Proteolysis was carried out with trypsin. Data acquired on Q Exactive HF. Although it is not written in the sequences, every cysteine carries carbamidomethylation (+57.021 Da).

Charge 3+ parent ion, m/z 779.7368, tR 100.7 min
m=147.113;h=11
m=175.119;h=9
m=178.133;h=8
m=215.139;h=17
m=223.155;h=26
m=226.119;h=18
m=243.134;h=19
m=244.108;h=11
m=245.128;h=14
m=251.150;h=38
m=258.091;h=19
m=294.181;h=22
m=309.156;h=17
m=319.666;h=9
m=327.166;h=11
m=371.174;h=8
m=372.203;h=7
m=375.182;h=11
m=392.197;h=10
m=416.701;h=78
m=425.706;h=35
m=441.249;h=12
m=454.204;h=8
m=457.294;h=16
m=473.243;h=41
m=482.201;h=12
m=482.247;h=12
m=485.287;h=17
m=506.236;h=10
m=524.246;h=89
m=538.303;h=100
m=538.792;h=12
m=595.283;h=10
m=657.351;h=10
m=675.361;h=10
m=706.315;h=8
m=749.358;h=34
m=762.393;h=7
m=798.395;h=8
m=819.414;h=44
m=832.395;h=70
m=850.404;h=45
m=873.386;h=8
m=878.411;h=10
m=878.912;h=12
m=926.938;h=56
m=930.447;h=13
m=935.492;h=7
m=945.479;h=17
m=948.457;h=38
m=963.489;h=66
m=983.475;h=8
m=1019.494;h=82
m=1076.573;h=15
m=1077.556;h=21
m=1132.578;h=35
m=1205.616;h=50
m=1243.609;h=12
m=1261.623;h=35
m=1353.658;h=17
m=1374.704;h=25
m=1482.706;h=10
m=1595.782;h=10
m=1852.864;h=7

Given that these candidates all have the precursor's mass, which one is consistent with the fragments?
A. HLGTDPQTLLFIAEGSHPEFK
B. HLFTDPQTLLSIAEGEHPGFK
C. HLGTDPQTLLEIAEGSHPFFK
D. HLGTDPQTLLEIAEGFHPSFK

C, that is, HLGTDPQTLLEIAEGSHPFFK.

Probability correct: 99%
Identified fragments: 147.113 y1, 215.139 TL internal, 223.155 a2, 226.119 PQ internal, 243.134 LE internal, 245.128 PF internal, 251.150 b2, 294.181 y2, 309.156 PQT-H2O internal, 327.166 PQT internal, 375.182 b7++, 392.197 PFF internal, 416.701 b8-H2O++, 425.706 b8++, 441.249 y3, 473.243 b9-H2O++, 482.247 b9++, 506.236 b5-H2O, 524.246 b5, 538.303 y4, 538.792 b10++, 675.361 y5, 749.358 b7, 762.393 y6, 819.414 y7, 832.395 b8-H2O, 850.404 b8, 930.447 y8-H2O, 935.492 a9, 945.479 b9-H2O, 948.457 y8, 963.489 b9, 1019.494 y9, 1076.573 b10, 1132.578 y10, 1205.616 b11, 1243.609 y11-H2O, 1261.623 y11, 1374.704 y12